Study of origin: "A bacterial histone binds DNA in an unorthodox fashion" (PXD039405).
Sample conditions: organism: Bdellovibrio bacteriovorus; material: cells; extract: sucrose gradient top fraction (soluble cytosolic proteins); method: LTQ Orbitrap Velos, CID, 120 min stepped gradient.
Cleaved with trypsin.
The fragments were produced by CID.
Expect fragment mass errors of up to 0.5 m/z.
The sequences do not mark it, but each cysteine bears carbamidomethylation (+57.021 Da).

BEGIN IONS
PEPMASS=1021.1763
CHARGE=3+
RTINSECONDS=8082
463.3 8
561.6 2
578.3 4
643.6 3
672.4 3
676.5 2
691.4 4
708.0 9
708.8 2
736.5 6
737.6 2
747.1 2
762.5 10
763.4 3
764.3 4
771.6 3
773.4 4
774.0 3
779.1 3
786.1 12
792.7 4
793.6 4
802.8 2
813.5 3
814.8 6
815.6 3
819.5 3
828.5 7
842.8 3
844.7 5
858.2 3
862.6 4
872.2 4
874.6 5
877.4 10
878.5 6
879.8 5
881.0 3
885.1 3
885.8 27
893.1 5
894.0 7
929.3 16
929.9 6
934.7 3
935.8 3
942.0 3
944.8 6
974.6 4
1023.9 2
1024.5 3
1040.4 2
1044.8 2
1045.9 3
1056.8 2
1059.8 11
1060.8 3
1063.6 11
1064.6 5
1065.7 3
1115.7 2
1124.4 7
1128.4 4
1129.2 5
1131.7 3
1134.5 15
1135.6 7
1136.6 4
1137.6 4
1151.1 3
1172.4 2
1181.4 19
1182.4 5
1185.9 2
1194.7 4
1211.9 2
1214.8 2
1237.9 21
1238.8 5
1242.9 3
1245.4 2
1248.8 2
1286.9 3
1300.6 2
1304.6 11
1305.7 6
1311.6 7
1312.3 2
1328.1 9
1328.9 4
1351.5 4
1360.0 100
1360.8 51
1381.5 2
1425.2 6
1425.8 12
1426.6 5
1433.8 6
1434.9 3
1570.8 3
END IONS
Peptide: VLMPM(+15.99)INEAVYTLHEGIASVDAIDNAMK
Confidence: 85%
Competing matches: VLM(+15.99)PMINEAVYTLHEGIASVDAIDNAMK (prob. 10%)
The doubt is over which residue is modified.
Chemical formula: C133H217N33O43S3; Calculated monoisotopic mass: 3060.4970 Da; Explained intensity: 44%; Protein: 3-hydroxybutyryl-CoA dehydrogenase (Bd1850, Q6MM00); Location: 193-220; Protein's organism: Bdellovibrio bacteriovorus; Precursor neutral mass: 3060.507 Da
Peak labels under the best match:
463.3,y4
578.3,y5
691.4,y6
762.5,y7
763.4,y7 M+1
786.1,y15^2
877.4,y8
878.5,y8 M+1
893.1,y17^2
974.6,y18^2
1059.8,y20^2
1063.6,y10
1064.6,y10 M+1
1134.5,y11
1135.6,y11 M+1
1181.4,y22^2
1237.9,y23^2
1304.6,y13
1305.7,y13 M+1
1360.0,y25^2
1425.2,y26^2
1433.8,y14
1434.9,y14 M+1
1570.8,y15